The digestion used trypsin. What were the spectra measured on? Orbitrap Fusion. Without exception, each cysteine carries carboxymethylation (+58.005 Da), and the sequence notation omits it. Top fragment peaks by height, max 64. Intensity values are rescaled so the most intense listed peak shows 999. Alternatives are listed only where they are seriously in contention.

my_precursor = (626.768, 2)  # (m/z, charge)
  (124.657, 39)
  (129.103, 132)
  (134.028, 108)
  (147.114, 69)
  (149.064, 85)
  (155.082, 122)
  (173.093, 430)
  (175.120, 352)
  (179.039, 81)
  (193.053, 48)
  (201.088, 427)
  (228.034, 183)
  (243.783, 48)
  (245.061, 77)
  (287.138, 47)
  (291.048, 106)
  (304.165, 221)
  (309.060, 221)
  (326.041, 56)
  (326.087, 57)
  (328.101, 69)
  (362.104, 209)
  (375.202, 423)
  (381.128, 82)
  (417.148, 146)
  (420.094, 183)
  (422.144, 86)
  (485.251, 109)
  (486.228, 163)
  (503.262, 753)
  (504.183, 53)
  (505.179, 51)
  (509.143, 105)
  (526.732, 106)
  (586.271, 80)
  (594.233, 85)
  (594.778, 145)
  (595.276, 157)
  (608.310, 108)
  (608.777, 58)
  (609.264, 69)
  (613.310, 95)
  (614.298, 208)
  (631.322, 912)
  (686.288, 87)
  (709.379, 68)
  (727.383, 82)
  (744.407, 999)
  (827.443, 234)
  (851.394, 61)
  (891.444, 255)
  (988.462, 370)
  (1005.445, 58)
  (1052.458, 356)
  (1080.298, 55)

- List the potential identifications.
  AECM[Oxidation]LQQAER
Certainty: 0.99
Other candidates: nothing close

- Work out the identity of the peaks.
  175.120 -> y1 | 304.165 -> y2 | 375.202 -> y3 | 503.262 -> y4 | 631.322 -> y5 | 744.407 -> y6 | 891.444 -> y7 | 1052.458 -> y8 | 526.732 -> y8(2+) | 201.088 -> b2 | 362.104 -> b3 | 509.143 -> b4 | 287.138 -> y2-17 | 485.251 -> y4-18 | 613.310 -> y5-18 | 614.298 -> y5-17 | 727.383 -> y6-17 | 827.443 -> y7-64 | 988.462 -> y8-64 | 686.288 -> b6-64 | 173.093 -> a2 | 594.778 -> p-64(2+) | 309.060 -> int(CM[Oxidation]) | 422.144 -> int(CM[Oxidation]L) | 595.276 -> p-64(2+) 13C

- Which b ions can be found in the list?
  b2, b3 and b4.

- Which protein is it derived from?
  Plastin-2 (Lcp1, Q61233), residues 334 to 343.

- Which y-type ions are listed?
  y1, y2, y3, y4, y5, y6, y7 and y8.